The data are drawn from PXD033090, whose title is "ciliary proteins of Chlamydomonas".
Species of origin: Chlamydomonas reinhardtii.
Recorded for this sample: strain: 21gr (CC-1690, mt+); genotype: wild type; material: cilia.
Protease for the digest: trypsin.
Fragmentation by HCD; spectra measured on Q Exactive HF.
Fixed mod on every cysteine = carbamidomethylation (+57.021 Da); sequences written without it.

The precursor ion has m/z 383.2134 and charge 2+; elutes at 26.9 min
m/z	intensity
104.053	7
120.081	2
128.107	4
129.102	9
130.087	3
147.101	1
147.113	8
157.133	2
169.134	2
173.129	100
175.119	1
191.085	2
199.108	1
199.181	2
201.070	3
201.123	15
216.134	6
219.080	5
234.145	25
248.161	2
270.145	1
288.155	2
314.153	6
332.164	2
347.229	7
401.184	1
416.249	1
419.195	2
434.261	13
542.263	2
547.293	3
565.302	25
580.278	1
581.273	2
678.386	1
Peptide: SLMSLSK - very strong
Share of listed intensity explained: 92%; Bond coverage: 6 of 6
Ions assigned: y1 147.113, y2 234.145, y3 347.229, y4 434.261, y5 565.302, y6 678.386, b2 201.123, b3 332.164, b4 419.195, y1-H2O 129.102, y1-NH3 130.087, y2-H2O 216.134, y4-H2O 416.249, y5-H2O 547.293, b3-H2O 314.153, b4-H2O 401.184, a2 173.129, int(MS-CO) 191.085, int(MS-H2O) 201.070, int(MS) 219.080, int(SLS-H2O) 270.145, int(SLS) 288.155, imm(M) 104.053